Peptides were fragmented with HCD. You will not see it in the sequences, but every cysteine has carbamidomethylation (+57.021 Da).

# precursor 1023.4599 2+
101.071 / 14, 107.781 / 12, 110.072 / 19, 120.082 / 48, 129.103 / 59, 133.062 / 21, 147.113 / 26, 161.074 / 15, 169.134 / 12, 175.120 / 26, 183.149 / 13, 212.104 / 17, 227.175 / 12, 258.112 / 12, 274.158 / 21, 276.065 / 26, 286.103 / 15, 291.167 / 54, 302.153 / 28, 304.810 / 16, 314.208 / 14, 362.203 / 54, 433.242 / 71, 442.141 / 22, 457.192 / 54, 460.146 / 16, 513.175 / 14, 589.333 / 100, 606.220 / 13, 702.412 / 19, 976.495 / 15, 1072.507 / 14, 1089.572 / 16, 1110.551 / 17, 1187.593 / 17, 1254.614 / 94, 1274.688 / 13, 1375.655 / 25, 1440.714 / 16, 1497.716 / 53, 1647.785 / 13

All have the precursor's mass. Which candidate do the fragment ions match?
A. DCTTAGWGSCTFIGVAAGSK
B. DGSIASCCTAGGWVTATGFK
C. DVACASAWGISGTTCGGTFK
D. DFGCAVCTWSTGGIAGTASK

Answer: A
For the b and y ions, the match counts are 12 for A, 1 for B, 1 for C and 1 for D.

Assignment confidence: 0.99
Assigned peaks: 120.082 F immonium; 129.103 y1-18; 147.113 y1; 276.065 b2; 291.167 y3; 362.203 y4; 433.242 y5; 460.146 b4-18; 589.333 y7; 606.220 b6; 702.412 y8; 1110.551 y11; 1254.614 y13; 1440.714 y14; 1497.716 y15